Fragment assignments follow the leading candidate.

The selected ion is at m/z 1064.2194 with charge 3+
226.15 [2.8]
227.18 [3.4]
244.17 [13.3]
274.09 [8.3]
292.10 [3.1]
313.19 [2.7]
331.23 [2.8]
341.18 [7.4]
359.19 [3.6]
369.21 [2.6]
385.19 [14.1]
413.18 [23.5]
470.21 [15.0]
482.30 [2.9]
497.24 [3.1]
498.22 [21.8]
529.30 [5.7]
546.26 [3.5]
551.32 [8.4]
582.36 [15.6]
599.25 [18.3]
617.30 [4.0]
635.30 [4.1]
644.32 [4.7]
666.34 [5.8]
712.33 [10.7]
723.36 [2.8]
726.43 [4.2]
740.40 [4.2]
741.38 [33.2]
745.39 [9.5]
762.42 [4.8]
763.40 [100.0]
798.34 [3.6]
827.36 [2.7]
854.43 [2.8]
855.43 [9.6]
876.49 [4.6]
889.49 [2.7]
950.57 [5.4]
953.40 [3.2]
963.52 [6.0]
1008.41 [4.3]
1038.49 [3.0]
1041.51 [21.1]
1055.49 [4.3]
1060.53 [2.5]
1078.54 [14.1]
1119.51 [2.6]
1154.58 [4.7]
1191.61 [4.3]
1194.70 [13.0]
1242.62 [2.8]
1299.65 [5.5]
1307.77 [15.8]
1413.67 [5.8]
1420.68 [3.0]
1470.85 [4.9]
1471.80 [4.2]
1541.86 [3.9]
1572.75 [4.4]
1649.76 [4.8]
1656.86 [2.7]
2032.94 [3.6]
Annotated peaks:
763.40 → y7
1307.77 → b13
582.36 → b6
1078.54 → y10
1194.70 → b12
551.32 → y5
341.18 → int PSGV
963.52 → y9
666.34 → y6
950.57 → b10
1470.85 → b14
1649.76 → y15
762.42 → b15-H2O^2
876.49 → y8
1055.49 → y19-H2O^2
1191.61 → y11
617.30 → int PN[+0.9840]GYLA
1541.86 → b15
546.26 → int PN[+0.9840]GYL
227.18 → int LL
1420.68 → y13
482.30 → int PASLL
331.23 → y3
369.21 → int PASL
1060.53 → y10-H2O
Possible sequences:
- KLPSGVPASLLMLYADNNDIDSIPN[+0.9840]GYLAK: 99%
Modified residues: deamidation on N25 | Elemental formula: C143H228N34O46S | Calculated monoisotopic mass: 3189.6268 Da | Precursor error: +3.0 ppm | Intensity explained: 45% | Cleavages seen: 15 of 29 | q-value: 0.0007 | Protein match: Lumican (lum, Q6IQQ7) | Species: Danio rerio | Precursor neutral mass: 3189.636 Da

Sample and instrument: The sample was taken from Danio rerio. Conditions of this sample: material: regenerating mandible tissue. Enzyme: trypsin. The peptides were measured on Q Exactive HF. Where isotope peaks gave a fragment's charge, it was converted to its singly charged m/z.